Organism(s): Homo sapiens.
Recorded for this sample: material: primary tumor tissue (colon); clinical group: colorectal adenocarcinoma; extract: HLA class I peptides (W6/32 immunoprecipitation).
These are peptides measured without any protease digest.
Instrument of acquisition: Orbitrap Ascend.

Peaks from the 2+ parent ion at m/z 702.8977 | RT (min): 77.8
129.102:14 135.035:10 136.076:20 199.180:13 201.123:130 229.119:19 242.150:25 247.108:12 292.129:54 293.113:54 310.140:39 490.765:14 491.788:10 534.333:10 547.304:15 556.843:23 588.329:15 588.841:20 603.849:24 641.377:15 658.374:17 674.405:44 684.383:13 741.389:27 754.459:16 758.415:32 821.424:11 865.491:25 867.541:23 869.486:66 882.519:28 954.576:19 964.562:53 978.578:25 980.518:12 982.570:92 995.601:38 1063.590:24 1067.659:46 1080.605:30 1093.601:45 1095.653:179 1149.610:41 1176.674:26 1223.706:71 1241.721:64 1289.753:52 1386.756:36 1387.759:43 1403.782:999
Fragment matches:
mz,ion
136.076,immonium Y
201.123,a2
229.119,b2
292.129,y2-H2O
293.113,y2-NH3
310.140,y2
491.788,b8++
588.841,y9++
603.849,b10-NH3++
741.389,b6
869.486,b7
954.576,a8
964.562,b8-H2O
982.570,b8
1063.590,y8
1067.659,a9
1095.653,b9
1176.674,y9
1223.706,b10
1289.753,y10
Proposed peptide: DIINREKLLQY
Conf.: confident, 99%
Alternative assignments: none close
Modified residues: none
Chemical formula: C63H105N17O19
Intensity explained: 38%
Bond coverage: 8 of 10
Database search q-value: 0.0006
Protein match: Protein farnesyltransferase subunit beta (FNTB, P49356)
Residues the ladder does not order: N4-E6